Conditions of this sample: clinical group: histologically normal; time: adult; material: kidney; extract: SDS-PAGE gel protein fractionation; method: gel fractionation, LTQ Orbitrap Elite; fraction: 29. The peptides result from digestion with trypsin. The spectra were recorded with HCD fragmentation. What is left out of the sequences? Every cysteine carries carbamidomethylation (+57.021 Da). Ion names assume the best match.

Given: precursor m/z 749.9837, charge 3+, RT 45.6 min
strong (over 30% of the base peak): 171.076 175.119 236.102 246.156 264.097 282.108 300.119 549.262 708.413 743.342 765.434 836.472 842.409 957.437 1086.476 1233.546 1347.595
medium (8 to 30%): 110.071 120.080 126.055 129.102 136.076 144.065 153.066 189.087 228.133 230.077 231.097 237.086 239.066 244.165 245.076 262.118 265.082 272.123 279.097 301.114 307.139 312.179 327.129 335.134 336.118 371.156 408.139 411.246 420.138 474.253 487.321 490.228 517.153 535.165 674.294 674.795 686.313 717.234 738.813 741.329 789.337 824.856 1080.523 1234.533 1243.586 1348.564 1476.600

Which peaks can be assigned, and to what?
* 175.119 = y(1) +R
* 246.156 = y(2) +A
* 549.262 = y(5) +STD
* 686.313 = y(6) +H
* 743.342 = y(7) +G
* 842.409 = y(8) +V
* 957.437 = y(9) +D
* 1086.476 = y(10) +E
* 1233.546 = y(11) +F
* 1347.595 = y(12) +N
* 674.294 = y(12)(2+)
* 738.813 = y(13)(2+) +E
* 789.337 = y(14)(2+) +T
* 824.856 = y(15)(2+) +A
* 300.119 = b(2) +[+42.0106]-EQ
* 371.156 = b(3) +A
* 282.108 = b(2)-H2O
* 144.065 = a(1)
* 272.123 = a(2)
* 171.076 = ST-H2O internal
* 189.087 = ST internal
* 230.077 = GGD internal
* 231.097 = TE internal
* 245.076 = ED internal
* 262.118 = NF internal
* 301.114 = AGGD internal
* 110.071 = imm(H)
* 120.080 = imm(F)
* 674.795 = y(12)(2+) isotope

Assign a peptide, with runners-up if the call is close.
[+42.0106]-EQAGGDATENFEDVGHSTDAR [0.99]

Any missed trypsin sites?
Count: 0.